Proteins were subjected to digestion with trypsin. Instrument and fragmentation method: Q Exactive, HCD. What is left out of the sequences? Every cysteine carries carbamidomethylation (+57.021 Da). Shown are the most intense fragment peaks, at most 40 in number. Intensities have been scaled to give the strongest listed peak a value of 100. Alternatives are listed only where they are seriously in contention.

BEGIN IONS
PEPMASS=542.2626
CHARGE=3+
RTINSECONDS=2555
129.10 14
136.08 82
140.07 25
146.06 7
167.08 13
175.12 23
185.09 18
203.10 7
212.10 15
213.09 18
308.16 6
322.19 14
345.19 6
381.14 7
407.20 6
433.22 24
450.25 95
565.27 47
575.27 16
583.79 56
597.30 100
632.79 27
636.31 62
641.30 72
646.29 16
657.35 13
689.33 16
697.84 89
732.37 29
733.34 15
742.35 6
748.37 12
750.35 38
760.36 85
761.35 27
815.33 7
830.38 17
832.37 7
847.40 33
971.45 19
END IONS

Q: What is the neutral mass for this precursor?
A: The calculation (m/z − 1.00728) × 3 returns 1623.766 Da.

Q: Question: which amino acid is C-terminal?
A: That is arginine (R).

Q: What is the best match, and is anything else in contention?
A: ETLDRYPNADQFR
Confidence: secure
Not ruled out: -

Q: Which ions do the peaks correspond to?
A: 175.12 -> y1 +R, 322.19 -> y2 +F, 450.25 -> y3 +Q, 565.27 -> y4 +D, 636.31 -> y5 +A, 750.35 -> y6 +N, 847.40 -> y7 +P, 583.79 -> y9 2+ +RY, 641.30 -> y10 2+ +D, 697.84 -> y11 2+ +L, 748.37 -> y12 2+ +T, 308.16 -> b5 2+, 433.22 -> y3-NH3, 830.38 -> y7-NH3, 575.27 -> y9-NH3 2+, 632.79 -> y10-NH3 2+, 689.33 -> y11-NH3 2+, 213.09 -> b2-H2O, 597.30 -> b5-H2O, 760.36 -> b6-H2O, 761.35 -> b6-NH3, 971.45 -> b8-H2O, 203.10 -> a2, 212.10 -> internal PN, 136.08 -> imm Y

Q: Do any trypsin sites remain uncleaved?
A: Total missed: 1 (after R5).

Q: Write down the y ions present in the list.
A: y1, y2, y3, y4, y5, y6, y7, y9, y10, y11 and y12.

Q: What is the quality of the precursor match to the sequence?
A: With a calculated m/z of 542.2620, the error comes to +1.1 ppm.